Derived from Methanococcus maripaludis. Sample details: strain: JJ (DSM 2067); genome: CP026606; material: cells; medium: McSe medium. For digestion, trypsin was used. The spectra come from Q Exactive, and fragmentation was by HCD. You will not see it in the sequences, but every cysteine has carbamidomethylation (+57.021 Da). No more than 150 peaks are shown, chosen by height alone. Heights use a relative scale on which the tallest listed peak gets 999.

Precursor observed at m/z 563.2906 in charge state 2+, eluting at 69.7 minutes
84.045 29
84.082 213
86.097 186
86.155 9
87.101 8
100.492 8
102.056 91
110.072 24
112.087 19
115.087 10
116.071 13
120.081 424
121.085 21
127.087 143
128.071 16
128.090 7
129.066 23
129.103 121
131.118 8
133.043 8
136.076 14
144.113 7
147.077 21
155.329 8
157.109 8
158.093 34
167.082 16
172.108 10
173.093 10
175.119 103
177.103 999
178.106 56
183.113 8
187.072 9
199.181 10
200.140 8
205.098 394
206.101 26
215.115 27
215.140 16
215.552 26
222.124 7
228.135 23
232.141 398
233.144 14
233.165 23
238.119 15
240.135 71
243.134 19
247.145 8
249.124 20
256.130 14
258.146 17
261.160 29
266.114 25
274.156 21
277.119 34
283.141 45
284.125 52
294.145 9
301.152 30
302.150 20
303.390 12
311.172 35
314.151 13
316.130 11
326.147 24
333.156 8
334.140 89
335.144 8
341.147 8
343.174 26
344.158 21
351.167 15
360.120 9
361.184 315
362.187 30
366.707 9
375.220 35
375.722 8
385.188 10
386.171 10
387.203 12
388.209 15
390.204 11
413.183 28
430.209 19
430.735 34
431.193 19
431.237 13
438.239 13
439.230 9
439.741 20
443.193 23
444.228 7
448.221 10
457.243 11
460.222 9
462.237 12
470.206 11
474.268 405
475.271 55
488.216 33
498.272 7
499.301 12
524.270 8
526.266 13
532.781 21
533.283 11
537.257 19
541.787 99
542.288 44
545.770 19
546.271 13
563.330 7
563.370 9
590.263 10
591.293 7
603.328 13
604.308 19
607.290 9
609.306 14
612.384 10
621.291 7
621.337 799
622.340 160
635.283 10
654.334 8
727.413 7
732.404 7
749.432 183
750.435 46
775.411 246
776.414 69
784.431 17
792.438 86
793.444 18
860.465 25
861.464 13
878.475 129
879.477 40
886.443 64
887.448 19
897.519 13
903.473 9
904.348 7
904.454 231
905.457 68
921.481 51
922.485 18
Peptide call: GFEK(carb)FLEGR, probability 90%
Modifications: carbamylation on K4; Calculated mass: 1124.5615 Da; Explained intensity: 72%; Bonds covered: 7 of 8; Observed mass: 1124.567 Da
Fragment assignments:
84.045,imm(E-H2O)
86.097,imm(L/I)
87.101,imm(L/I)+i
102.056,imm(E)
112.087,imm(R-NH3)
120.081,imm(F)
121.085,imm(F)+i
157.109,y1-H2O
158.093,y1-NH3
175.119,y1
177.103,a2
178.106,a2+i
187.072,EG internal
205.098,b2
206.101,b2+i
215.115,y2-NH3
215.140,LE-CO internal
232.141,y2
233.144,y2+i
233.165,FL-CO internal
243.134,LE internal
249.124,FE-CO internal
261.160,FL internal
277.119,FE internal
283.141,EK(carb)-H2O internal
301.152,EK(carb) internal
311.172,y5^2
316.130,b3-H2O
334.140,b3
335.144,b3+i
343.174,y3-H2O
344.158,y3-NH3
361.184,y3
362.187,y3+i
388.209,y6-NH3^2
390.204,FLE internal
430.209,FEK(carb)-H2O internal
448.221,FEK(carb) internal
457.243,y4-NH3
474.268,y4
475.271,y4+i
488.216,b4-NH3
526.266,y8-NH3^2
603.328,y5-H2O
604.308,y5-NH3
621.337,y5
622.340,y5+i
635.283,b5-NH3
775.411,y6-NH3
776.414,y6-NH3+i
792.438,y6
793.444,y6+i
903.473,y7-H2O
904.454,y7-NH3
905.457,y7-NH3+i
921.481,y7
922.485,y7+i